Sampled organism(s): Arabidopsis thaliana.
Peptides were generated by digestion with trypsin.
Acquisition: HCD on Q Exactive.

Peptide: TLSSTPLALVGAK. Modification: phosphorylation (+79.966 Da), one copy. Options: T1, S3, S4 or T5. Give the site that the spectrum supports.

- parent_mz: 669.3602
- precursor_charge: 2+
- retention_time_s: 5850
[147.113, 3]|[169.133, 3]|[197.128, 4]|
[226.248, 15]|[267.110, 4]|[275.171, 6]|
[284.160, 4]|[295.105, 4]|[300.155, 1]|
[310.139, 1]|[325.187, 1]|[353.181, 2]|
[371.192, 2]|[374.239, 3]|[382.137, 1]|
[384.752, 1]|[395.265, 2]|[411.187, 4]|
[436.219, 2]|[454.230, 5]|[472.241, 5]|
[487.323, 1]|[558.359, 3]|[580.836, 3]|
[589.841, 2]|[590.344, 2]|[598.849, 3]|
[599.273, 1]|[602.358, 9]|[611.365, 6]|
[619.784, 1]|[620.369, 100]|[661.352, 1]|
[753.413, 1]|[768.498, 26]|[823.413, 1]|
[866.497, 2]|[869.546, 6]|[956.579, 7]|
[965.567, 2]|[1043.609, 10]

The observation of b2 at 295.105 and y11 at 1043.609 is consistent with T1 and inconsistent with S3. There is a fit between b2 at 295.105, y10 at 956.579 and y11 at 1043.609 and T1, and none between b2 at 295.105, y10 at 956.579 and y11 at 1043.609 and S4. On the basis of y9 at 869.546, y10 at 956.579 and y11 at 1043.609, the site that fits is T1, not T5. The location is T1: T(+79.97)LSSTPLALVGAK.

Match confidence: 0.99
Ions assigned: {"y1": 147.113, "b2-H3PO4": 197.128, "a2": 267.110, "y3": 275.171, "b3-H3PO4": 284.160, "b2": 295.105, "b4-H3PO4": 371.192, "y4": 374.239, "b3": 382.137, "y8++": 384.752, "int PLAL": 395.265, "b5-H3PO4": 472.241, "y5": 487.323, "y6": 558.359, "parent-H3PO4++": 620.369, "b8-H3PO4": 753.413, "y8": 768.498, "b9-H3PO4": 866.497, "y9": 869.546, "y10": 956.579, "b10-H3PO4": 965.567, "y11": 1043.609}